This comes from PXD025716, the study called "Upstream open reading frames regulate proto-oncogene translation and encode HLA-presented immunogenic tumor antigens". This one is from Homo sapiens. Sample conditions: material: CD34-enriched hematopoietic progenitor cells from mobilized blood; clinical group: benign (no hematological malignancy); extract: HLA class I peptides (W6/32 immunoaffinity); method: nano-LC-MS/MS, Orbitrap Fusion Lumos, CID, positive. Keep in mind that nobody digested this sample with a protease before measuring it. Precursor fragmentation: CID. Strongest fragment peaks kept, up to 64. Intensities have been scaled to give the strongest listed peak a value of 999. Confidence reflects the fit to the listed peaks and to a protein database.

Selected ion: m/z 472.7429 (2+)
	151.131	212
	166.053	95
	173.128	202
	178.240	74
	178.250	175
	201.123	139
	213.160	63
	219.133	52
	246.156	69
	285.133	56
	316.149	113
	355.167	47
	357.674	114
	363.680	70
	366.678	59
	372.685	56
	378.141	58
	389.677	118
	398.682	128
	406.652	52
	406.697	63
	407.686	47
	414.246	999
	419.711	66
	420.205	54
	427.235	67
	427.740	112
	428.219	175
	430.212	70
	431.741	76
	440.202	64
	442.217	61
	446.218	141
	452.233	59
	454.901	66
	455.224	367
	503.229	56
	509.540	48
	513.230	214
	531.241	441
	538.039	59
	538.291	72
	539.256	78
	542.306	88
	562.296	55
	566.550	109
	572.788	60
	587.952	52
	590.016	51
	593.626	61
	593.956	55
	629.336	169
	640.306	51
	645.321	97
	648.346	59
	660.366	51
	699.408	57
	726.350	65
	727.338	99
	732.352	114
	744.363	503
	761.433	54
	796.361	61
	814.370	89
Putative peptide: SLDSQPARA
Posterior probability: 99%
Chemical formula: C38H65N13O15 | Calculated monoisotopic mass: 943.4723 Da | Precursor mass error: -1.1 ppm | Bonds covered: 6 of 8 | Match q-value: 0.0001 | Protein: Caspase recruitment domain-containing protein 6 (CARD6, Q9BX69) | Protein positions: 854-862 | Observed mass: 943.471 Da
Fragment assignments:
- 173.128: a2
- 201.123: b2
- 246.156: y2
- 316.149: b3
- 363.680: y7-H2O++
- 372.685: y7++
- 414.246: y4
- 428.219: b8++
- 513.230: b5-H2O
- 531.241: b5
- 542.306: y5
- 629.336: y6
- 726.350: y7-H2O
- 727.338: y7-NH3
- 744.363: y7